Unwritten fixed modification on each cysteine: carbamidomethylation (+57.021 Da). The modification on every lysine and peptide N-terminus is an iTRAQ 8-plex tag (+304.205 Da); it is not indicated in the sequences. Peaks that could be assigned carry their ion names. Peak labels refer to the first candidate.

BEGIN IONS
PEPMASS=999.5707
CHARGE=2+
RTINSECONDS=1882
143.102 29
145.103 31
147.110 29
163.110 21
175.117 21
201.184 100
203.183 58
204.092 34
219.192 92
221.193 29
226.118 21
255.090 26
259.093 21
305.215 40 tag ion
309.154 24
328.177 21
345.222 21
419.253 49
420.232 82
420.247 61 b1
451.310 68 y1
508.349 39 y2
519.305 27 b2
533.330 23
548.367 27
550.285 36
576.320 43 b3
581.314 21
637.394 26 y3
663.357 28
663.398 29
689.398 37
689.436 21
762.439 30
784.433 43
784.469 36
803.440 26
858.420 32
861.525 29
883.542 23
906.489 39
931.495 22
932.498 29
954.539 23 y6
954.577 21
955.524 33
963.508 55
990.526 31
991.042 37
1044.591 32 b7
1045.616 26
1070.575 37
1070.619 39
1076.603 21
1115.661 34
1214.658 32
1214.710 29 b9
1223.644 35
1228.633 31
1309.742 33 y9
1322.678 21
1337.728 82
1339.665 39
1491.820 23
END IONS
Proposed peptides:
#1 DVGLNQIAVFEGK: 99%
PTMs: only the fixed ones
Formula: C76[13C]14H148N22[15N]2O26
Calculated monoisotopic mass: 1997.1407 Da
Share of listed intensity explained: 19%
Residues the ladder does not order: N5-I7, A8-V9

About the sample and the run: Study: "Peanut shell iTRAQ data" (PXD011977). Sample: Arachis hypogaea. Sample conditions: run type: fraction series; material: shell; extract: high-pH reversed-phase peptide fraction; itraq channels: mixed treatment conditions. For digestion, trypsin was used. Tandem mass spectra were obtained on TripleTOF 5600.